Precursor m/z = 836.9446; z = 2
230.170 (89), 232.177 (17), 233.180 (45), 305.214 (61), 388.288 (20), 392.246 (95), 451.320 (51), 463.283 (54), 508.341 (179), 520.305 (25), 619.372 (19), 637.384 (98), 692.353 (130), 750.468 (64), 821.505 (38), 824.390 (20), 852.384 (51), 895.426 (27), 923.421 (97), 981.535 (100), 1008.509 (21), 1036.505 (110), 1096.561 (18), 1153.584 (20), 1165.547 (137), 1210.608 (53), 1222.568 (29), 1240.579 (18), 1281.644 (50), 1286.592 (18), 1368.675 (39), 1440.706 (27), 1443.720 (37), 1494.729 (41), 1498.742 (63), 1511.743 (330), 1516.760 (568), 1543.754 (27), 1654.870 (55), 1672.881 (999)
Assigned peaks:
- precursor, 1672.881
- y2, 508.341
- b9, 1165.547
- b5, 692.353
- b8, 1036.505
- y6, 981.535
- y3, 637.384
- b7, 923.421
- b1, 392.246
- y4, 750.468
- whole tag, 305.214
- b2, 463.283
- y9, 1210.608
- b6, 852.384
- y1, 451.320
- y10, 1281.644
- y5, 821.505
- b10, 1222.568
- a7, 895.426
- b3, 520.305
- a8, 1008.509
- a6, 824.390
- y8, 1153.584
- y3-H2O, 619.372
- y7, 1096.561
Sequence: (tmtpro)-SAGGDC(cam)ALEGK(tmtpro)
Confidence: secure, 99%
Other contenders: -
Molecular formula: C57[13C]14H119N15[15N]4O24S
Theoretical neutral mass: 1671.8747 Da
Protein match: Serine--tRNA ligase, cytoplasmic (SARS, A0A9F2WBQ4)
Location: 495-505
Organism: Python bivittatus
Neutral mass: 1671.875 Da
Order taken from the database: none

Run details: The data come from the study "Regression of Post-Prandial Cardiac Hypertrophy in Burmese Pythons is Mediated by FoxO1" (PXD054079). The sample was taken from Python bivittatus. Recorded for this sample: material: heart ventricle tissue; mixed: pooled feeding timepoints (TMT multiplex). Protein digestion was performed with trypsin. What were the spectra measured on? Q Exactive HF-X. Charge deconvolution was applied to those fragments whose charge was readable.